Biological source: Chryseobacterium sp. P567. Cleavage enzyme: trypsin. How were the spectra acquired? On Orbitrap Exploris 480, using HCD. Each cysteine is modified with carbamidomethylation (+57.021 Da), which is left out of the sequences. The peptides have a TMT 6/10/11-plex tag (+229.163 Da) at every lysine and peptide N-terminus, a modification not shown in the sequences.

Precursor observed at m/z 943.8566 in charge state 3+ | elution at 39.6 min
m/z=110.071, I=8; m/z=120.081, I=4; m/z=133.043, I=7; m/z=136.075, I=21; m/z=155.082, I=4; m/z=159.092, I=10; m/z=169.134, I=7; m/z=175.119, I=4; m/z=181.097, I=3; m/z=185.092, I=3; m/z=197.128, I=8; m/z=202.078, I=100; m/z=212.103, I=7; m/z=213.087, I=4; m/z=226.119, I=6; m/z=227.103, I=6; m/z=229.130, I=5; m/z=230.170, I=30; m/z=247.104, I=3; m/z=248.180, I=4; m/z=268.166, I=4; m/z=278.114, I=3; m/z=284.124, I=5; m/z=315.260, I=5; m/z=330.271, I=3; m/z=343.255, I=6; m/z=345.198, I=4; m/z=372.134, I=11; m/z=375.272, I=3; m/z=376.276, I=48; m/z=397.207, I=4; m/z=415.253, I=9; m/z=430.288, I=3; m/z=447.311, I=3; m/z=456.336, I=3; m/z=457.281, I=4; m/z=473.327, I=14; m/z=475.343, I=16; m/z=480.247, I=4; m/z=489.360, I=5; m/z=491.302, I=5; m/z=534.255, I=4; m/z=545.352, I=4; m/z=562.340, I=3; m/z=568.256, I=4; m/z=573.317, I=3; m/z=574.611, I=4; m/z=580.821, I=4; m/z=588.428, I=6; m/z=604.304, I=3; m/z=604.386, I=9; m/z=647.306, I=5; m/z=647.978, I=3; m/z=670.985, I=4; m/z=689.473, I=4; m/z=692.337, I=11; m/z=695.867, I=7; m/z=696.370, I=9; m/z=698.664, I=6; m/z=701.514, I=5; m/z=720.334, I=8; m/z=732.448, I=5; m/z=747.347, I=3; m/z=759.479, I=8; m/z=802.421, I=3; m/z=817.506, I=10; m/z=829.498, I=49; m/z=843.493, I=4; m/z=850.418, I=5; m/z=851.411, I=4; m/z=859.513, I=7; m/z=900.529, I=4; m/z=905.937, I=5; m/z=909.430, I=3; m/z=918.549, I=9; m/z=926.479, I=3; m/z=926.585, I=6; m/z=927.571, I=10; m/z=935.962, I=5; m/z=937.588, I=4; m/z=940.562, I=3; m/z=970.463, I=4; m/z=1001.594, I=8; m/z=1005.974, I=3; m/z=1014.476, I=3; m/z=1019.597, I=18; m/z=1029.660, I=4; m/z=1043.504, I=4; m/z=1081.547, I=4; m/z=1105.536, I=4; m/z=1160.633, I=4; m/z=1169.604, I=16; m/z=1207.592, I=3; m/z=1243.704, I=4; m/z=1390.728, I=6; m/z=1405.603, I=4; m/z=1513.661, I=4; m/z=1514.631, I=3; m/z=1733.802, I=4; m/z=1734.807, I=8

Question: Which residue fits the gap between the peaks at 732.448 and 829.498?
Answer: The gap amounts to 97.050; the matching residue is proline (P) at residue mass 97.053.

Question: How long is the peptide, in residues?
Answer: Number of residues: 21.

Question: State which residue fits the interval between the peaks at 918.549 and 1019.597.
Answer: Delta = 101.048; match: threonine (T) (residue mass 101.048).

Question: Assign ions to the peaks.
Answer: 133.04 -> Imm-C(cam) | 230.17 -> cleaved tag | 268.17 -> int(PVA) | 315.26 -> a1 | 343.26 -> b1 | 372.13 -> int(PNC) | 376.28 -> y1 | 397.21 -> int(PVAE) | 415.25 -> y5++ | 456.34 -> b2 | 475.34 -> y2 | 568.26 -> int(PNCPV) | 604.39 -> y3 | 732.45 -> y4 | 817.51 -> b5 | 829.50 -> y5 | 918.55 -> b6 | 1001.59 -> b7-H2O | 1019.60 -> b7 | 1243.70 -> y9 | 1390.73 -> b10

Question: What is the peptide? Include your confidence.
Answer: IIM(+15.99)TLTTPNCPVAETLPQEVK
Confidence in the match: firm, 99%
Next best: none

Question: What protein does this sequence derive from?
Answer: SUF system Fe-S cluster assembly protein (EG352_15400, A0A1Z3W6F9, Chryseobacterium indologenes), residues 50 to 70; it is shared, with other genes numbering 4.